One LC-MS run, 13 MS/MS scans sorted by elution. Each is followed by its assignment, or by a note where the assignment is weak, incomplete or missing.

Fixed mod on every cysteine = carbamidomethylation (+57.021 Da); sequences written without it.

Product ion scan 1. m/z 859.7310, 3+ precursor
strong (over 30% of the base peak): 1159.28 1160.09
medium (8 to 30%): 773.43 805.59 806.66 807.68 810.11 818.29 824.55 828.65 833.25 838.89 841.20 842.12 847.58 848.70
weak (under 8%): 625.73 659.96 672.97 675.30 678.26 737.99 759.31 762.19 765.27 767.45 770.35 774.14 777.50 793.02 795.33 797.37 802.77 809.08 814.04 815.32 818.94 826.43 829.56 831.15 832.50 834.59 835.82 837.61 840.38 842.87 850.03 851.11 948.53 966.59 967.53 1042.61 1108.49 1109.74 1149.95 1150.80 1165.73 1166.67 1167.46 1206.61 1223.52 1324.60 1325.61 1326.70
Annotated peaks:
y_21^3	773.43
y_14^2	793.02
y_7-H2O	833.25
y_8	966.59
y_21^2 or b_21^2	1159.28
y_12	1324.60
y_12+i	1325.61
Candidates:
#1 MQPDATGKYPYTGSLDCAMQTLK as its M+1 isotope (moderate)

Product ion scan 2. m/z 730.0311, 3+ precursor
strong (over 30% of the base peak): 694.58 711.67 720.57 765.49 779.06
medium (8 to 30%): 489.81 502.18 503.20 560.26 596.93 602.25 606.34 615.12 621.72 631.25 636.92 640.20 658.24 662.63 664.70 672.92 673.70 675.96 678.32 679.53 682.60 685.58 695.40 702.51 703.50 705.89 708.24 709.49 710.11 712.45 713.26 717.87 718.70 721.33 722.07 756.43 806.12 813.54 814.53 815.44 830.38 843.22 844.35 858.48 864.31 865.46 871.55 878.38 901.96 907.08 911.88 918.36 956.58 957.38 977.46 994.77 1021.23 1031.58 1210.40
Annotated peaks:
y_6	560.26
y_12^2	615.12
y_7	631.25
b_15^2	779.06
b_9	830.38
b_17^2	843.22
y_9	858.48
y_17^2 or b_18^2	871.55
b_19^2	907.08
b_21^2	1021.23
Candidates:
#1 ASEASPTSVEELQNLAGGADIK as its M+1 isotope (high)

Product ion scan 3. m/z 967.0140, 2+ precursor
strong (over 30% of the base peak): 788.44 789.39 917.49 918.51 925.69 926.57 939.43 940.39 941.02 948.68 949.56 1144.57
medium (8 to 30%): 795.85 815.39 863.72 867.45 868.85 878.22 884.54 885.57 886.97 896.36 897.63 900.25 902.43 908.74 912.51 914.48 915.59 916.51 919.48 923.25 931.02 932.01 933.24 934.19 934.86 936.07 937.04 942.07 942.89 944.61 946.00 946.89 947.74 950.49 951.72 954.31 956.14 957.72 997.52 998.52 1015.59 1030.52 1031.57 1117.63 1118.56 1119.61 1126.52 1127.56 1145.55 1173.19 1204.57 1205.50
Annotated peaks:
y_10	788.44
y_10+i	789.39
b_9	815.39
y_12 or b_10	902.43
prec-H2O^2	957.72
y_13 or b_11	1030.52
y_14	1117.63
b_13	1144.57
b_13+i	1145.55
y_15	1204.57
y_15+i	1205.50
Candidates:
#1 ALGLKSSASSKGGSPGSGGAGAK as its M+1 isotope (low)

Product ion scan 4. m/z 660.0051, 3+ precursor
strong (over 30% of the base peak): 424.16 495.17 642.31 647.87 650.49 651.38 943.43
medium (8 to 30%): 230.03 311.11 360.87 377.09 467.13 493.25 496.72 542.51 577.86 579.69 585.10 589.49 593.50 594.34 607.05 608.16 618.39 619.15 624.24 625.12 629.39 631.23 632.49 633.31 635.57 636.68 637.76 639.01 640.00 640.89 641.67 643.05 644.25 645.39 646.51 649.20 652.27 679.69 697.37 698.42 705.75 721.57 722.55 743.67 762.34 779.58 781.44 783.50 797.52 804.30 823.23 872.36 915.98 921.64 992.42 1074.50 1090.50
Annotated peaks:
b_9^2	493.25
y_8^2	496.72
y_5	619.15
b_14^2	779.58
b_8	872.36
b_16^2	915.98
y_8	992.42
Candidates:
#1 LEESDIANLPYLQAICK as its M+1 isotope (very low)
#2 IEESDIANLPYLQAICK as its M+1 isotope (very low)

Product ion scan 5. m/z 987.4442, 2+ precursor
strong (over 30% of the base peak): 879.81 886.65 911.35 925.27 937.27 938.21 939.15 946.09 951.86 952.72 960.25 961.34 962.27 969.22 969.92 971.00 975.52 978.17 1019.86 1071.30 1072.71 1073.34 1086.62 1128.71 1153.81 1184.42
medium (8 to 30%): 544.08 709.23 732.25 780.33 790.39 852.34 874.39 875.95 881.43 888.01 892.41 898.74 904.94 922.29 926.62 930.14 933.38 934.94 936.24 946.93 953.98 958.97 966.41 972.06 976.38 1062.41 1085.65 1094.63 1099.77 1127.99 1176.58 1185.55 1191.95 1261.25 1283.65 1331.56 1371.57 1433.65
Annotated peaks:
y_6	709.23
y_7	780.33
y_8	911.35
prec-H2O^2	978.17
b_10	1062.41
y_9	1071.30
y_10	1184.42
y_10+i	1185.55
y_11	1331.56
Candidates:
#1 SPADGLTFLCMANDTFGR as its M+1 isotope (low)

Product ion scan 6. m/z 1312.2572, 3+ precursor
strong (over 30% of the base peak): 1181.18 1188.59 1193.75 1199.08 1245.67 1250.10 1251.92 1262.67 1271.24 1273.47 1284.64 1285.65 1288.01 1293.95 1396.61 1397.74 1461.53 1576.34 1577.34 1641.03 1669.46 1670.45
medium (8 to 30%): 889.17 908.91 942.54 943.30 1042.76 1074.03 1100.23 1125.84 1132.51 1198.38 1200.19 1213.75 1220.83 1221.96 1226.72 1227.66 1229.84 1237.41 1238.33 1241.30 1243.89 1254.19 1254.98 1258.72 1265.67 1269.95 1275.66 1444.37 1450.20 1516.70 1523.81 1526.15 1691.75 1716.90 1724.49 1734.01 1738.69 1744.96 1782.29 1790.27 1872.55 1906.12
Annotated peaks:
y_8	942.54
y_18^2	1074.03
y_10	1188.59
y_20^2	1199.08
y_23^2	1396.61
y_24^2	1461.53
b_26-H2O^2 or y_25-H2O^2	1516.70
y_26^2	1576.34
y_27^2	1641.03
y_28^2	1669.46
y_30^2	1790.27
Candidates:
#1 ELLNQGETEEFFTSYDEVHESFDDMGLQENLLR (high)

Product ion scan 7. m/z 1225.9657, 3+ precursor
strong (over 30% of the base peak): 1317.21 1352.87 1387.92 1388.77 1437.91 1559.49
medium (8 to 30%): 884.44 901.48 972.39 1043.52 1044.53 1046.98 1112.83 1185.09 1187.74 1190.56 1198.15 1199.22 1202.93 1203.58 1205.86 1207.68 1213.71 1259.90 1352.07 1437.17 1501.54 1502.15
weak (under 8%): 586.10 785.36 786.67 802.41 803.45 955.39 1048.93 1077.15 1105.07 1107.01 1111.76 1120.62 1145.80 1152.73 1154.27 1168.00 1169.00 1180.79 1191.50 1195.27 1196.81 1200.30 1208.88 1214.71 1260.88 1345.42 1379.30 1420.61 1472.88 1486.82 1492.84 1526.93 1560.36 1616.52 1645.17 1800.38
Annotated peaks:
b_8-NH3	785.36
b_8	802.41
b_18^2 or b_9-NH3	884.44
b_9	901.48
b_10	972.39
b_11	1043.52
b_11+i	1044.53
y_20^2	1046.98
b_22-H2O^2	1111.76
b_22^2	1120.62
y_22^2	1154.27
y_23^2	1202.93
y_24^2	1259.90
y_25^2	1317.21
y_26^2	1352.87
y_27-H2O^2	1379.30
y_27^2	1387.92
y_28^2	1437.91
y_30-H2O^2	1492.84
y_30^2	1501.54
y_31^2	1559.49
Candidates:
#1 AFNLIDGAVAAN[+0.9840]NPTLLAMNQVAEHMVLAGQQPAGK (very low)
#2 AFNLIDGAVAANN[+0.9840]PTLLAMNQVAEHMVLAGQQPAGK (very low)
#3 AFNLIDGAVAANNPTLLAMNQVAEHMVLAGQQPAGK as its M+1 isotope (very low)
#4 AFNLIDGAVAANNPTLLAMN[+0.9840]QVAEHMVLAGQQPAGK (very low)

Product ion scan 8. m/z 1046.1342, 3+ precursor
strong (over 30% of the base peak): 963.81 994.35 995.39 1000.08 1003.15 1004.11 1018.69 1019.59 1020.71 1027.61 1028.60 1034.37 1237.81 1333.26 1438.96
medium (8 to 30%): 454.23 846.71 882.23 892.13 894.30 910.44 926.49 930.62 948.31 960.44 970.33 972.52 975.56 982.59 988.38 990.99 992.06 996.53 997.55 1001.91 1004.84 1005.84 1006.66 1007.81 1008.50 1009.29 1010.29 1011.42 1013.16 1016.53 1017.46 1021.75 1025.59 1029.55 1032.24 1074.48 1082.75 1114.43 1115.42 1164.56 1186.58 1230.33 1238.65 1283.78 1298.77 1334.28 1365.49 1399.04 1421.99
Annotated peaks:
y_14^2	894.30
y_15^2	975.56
y_16^2	1018.69
b_12	1186.58
Candidates:
#1 LLSSGDIDGLQSYCNNQVEGFMEMWNK as its M+1 isotope (low)

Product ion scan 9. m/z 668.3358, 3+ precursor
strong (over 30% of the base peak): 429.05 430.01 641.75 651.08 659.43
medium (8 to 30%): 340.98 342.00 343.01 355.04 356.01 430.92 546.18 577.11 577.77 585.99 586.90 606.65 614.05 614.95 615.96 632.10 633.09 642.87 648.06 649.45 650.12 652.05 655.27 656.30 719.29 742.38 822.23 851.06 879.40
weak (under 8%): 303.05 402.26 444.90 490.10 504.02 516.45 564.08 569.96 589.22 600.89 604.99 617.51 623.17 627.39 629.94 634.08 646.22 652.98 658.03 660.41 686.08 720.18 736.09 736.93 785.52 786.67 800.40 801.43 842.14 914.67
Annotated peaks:
y_3	303.05
y_4	402.26
y_7	719.29
y_7+i	720.18
b_15^2	801.43
y_16^2	822.23
b_16^2	851.06
b_17^2 or y_17^2	879.40
Candidates:
#1 MNDIAPN[+0.9840]LTSLIGEMVGAR (very low)
#2 MN[+0.9840]DIAPNLTSLIGEMVGAR (very low)

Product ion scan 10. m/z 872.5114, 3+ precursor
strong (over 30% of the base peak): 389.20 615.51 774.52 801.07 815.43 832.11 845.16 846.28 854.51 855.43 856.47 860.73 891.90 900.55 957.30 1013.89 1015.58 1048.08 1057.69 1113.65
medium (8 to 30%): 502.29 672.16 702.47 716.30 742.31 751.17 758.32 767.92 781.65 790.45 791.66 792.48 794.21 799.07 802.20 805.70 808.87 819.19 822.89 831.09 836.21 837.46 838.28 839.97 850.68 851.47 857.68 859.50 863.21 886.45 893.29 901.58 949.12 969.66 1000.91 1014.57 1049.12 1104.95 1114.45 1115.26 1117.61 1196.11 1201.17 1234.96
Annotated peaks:
y_3	389.20
y_4	502.29
b_12^2 or y_5	615.51
y_6	702.47
y_16^2 or b_16^2	801.07
y_7	815.43
y_8	886.45
b_18^2	900.55
b_19^2	957.30
y_9 or b_9	1014.57
b_21-H2O^2	1048.08
y_10	1113.65
b_24^2	1234.96
Candidates:
#1 HVLLLDPILGTGNSAVQAISLLLEK as its M+1 isotope (very high)

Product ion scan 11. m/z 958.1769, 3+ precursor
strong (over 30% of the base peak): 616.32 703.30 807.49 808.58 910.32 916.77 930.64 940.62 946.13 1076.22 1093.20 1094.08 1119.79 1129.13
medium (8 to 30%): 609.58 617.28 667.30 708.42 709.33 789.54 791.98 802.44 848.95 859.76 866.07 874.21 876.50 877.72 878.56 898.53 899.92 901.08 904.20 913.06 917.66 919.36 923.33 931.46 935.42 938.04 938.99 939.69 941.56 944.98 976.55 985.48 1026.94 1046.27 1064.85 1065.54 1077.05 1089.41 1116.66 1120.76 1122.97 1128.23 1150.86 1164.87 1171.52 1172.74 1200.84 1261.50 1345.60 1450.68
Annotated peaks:
y_6	616.32
y_6+i	617.28
y_7	703.30
b_7	708.42
b_8-H2O	789.54
y_8	802.44
b_8	807.49
b_8+i	808.58
y_16^2	878.56
b_18^2 or b_10-H2O	985.48
b_20-H2O^2	1076.22
y_10	1089.41
b_11	1116.66
b_21-H2O^2	1119.79
Candidates:
#1 VPILSVVVPVLTTDSFDWTVSSEGPAR as its M+1 isotope (high)

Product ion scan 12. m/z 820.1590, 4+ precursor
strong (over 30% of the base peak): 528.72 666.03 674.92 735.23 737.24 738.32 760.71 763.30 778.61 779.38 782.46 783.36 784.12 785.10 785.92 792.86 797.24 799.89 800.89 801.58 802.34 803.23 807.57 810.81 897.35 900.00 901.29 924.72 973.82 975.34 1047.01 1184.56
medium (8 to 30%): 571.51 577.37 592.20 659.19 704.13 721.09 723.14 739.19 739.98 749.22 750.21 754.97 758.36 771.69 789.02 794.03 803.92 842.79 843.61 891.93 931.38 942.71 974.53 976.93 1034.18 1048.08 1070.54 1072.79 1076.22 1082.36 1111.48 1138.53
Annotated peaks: none made
Candidates: no reliable match

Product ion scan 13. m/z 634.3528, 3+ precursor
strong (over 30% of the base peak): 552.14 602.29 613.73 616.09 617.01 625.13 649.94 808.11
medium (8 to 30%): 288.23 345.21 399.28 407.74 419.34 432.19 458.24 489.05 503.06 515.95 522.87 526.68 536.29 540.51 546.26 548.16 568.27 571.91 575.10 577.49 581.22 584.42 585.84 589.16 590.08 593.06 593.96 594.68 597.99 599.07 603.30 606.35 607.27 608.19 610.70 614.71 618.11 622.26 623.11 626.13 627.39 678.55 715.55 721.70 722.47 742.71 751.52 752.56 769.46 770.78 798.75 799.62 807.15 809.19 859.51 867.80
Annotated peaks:
y_2	288.23
y_3	345.21
b_4	399.28
y_4 or y_9^2	458.24
y_6	602.29
y_6+i	603.30
b_13^2	649.94
b_14^2	678.55
y_7	715.55
y_15^2	751.52
b_17^2	807.15
y_16^2	808.11
Candidates:
#1 DGLISAEELGTVLGSLGLR as its M+1 isotope (very high)

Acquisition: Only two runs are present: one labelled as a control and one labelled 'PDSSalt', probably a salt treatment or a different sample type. Protein cleavage by trypsin. Fragmentation: CID. MS2 resolution: low (0.5 m/z tolerance).